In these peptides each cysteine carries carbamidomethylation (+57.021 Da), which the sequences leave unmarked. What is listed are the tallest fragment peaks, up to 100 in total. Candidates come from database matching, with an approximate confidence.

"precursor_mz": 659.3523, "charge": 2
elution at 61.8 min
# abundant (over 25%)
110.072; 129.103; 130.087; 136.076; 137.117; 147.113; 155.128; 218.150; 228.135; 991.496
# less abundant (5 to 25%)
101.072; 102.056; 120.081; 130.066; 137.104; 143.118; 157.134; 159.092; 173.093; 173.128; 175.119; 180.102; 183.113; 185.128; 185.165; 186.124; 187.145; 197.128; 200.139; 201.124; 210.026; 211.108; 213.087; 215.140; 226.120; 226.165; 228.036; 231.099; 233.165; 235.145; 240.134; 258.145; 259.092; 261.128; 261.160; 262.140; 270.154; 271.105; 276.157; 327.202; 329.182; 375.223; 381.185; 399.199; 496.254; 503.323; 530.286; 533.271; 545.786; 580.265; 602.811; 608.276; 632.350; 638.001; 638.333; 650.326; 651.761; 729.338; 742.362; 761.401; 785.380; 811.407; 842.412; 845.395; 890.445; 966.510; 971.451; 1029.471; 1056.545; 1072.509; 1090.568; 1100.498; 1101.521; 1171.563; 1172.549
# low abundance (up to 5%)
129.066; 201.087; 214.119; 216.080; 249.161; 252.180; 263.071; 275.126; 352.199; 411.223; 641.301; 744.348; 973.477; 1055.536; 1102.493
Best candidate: LNVTEQ[+0.9840]EKIDK
Assignment confidence: 99%
Molecular formula: C56H96N14O22; Monoisotopic mass: 1316.6824 Da; Cleavages seen: 10 of 10; Protein match: Alpha-enolase (ENO1, P06733); Protein positions: 82-92; Taxon: Homo sapiens; Residues whose order the peaks leave open: none
Interpreted peaks: 228.135 b2, 129.103 y1-H2O, 147.113 y1, 130.087 y1-NH3, 991.496 y8, 1090.568 y9, 890.445 y7, 211.108 b2-NH3, 1171.563 b10, 200.139 a2, 545.786 y9^2+, 102.056 E immonium, 262.140 y2, 602.811 y10^2+, 327.202 b3, 761.401 y6, 496.254 y8^2+, 375.223 y3, 1056.545 b9, 632.350 y5, 503.323 y4, 411.223 b4-NH3, 973.477 y8-H2O

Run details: The sample comes from Homo sapiens. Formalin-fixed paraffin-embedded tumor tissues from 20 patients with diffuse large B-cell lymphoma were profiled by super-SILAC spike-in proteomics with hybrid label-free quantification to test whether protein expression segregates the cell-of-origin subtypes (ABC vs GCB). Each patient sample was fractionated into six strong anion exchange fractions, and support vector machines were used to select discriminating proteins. The sample: material: formalin-fixed paraffin-embedded tumor tissue; clinical group: diffuse large B-cell lymphoma; mixed: patient tumor and super-SILAC cell line standard; extract: tryptic peptides, strong anion exchange fractionation. The proteins had been digested by trypsin. Fragmentation = HCD.